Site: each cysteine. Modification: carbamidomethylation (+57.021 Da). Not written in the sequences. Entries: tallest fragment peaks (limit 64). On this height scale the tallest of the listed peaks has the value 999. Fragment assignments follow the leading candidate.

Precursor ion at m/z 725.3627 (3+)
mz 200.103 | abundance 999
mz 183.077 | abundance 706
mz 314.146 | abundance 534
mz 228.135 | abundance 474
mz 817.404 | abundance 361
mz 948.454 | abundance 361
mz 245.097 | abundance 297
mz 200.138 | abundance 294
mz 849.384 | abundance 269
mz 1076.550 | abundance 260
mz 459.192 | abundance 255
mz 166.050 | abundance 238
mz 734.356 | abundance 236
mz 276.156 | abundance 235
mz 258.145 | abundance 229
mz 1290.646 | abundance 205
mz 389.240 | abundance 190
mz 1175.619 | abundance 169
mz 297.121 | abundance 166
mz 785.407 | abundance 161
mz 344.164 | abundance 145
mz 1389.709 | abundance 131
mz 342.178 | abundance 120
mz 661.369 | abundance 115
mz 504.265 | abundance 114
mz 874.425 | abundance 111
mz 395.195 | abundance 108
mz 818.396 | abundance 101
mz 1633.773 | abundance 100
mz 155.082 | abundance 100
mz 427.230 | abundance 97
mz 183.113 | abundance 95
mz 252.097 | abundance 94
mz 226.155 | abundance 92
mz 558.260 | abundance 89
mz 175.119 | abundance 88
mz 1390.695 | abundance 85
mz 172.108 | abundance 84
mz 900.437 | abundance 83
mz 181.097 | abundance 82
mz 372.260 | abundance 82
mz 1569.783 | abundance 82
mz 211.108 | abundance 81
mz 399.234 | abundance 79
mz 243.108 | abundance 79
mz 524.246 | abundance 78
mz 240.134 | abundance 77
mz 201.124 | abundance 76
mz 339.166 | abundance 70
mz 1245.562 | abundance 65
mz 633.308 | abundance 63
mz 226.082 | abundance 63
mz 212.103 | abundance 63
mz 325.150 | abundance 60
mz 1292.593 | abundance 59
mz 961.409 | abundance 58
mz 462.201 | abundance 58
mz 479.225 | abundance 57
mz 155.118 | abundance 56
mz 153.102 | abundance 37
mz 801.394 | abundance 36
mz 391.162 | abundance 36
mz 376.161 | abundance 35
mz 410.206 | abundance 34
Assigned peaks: y(2) +EK 276.156; y(3) +I 389.240; y(4) +D 504.265; y(5) +E 633.308; y(6) +T 734.356; y(7) +D 849.384; y(8) +V 948.454; y(9) +K 1076.550; y(10) +V 1175.619; y(11) +D 1290.646; y(12) +V 1389.709; y(14)^2+ +PM(ox) 817.404; y(15)^2+ +N 874.425; b(2) +AQ 200.103; b(3) +N 314.146; b(4) +L 427.230; y(2)-18 258.145; y(14)-64^2+ 785.407; b(2)-17 183.077; b(3)-17 297.121; b(4)-17 410.206; b(5)-17 524.246; a(2) 172.108; a(4) 399.234; int(NL-28) 200.138; int(NP) 212.103; int(NL) 228.135; int(QN) 243.108; int(PM(ox)) 245.097; int(NLN) 342.178; int(PM(ox)V) 344.164; int(PM(ox)VD) 459.192; int(PM(ox)VDV) 558.260
Best candidate: AQNLNPM(ox)VDVKVDTEDIEK 99%
Mods: oxidation on M7 | Monoisotopic mass: 2173.0573 Da | Precursor mass error: +4.1 ppm | Protein: SUMO-activating enzyme subunit 1 (SAE1, Q9UBE0) | Observed mass: 2173.066 Da

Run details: In terms of species, the sample is from Homo sapiens. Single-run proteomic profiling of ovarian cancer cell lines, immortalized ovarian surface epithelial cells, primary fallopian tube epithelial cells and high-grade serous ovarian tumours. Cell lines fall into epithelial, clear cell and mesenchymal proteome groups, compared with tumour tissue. Experimental condition: material: cell line; strain: COV318. Proteolysis was carried out with trypsin. Fragmented by HCD.